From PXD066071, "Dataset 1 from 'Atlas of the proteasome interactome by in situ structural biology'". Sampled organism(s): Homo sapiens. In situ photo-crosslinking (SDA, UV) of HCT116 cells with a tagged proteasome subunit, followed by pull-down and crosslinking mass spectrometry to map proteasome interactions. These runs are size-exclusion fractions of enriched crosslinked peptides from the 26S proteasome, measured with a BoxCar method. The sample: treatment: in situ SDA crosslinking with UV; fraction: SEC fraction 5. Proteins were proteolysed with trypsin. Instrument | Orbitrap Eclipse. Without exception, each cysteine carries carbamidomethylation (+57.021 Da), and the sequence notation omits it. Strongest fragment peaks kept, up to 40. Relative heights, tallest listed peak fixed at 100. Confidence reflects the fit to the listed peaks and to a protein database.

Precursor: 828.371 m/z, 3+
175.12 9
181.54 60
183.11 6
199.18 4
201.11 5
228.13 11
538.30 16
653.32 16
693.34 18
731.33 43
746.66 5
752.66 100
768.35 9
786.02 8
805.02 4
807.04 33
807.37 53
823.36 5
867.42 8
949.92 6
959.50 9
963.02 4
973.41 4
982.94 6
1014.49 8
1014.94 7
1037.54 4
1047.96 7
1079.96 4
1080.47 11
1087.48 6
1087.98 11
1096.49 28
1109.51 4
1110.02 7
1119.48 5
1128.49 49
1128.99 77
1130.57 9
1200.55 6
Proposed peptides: {"AGVPMEVMGLM[Oxidation]LGEFVDDYTVR + a calcium ion in place of two protons (+37.947 Da) (site open)": 0.20, "AGVPMEVM[Oxidation]GLMLGEFVDDYTVR with a calcium ion in place of two protons (+37.947 Da); the site is not settled": 0.10, "AGVPM[Oxidation]EVMGLMLGEFVDDYTVR + a calcium ion in place of two protons (+37.947 Da) (site open)": 0.10}
Measured neutral mass: 2482.091 Da
Interpreted peaks for the first candidate: y1 = 175.12; b3 = 228.13; y4 = 538.30; y5 = 653.32; y19+++ = 752.66; y6 = 768.35; precursor-CH4SO+++ = 807.04; y14-NH3++ = 807.37; y7 = 867.42; y8 = 1014.49; y18-CH4SO++ = 1047.96; y18++ = 1079.96; y18++ iso1 = 1080.47; y19-CH4SO++ = 1096.49; y19-H2O++ = 1119.48; y19++ = 1128.49; y19++ iso1 = 1128.99; y10 = 1200.55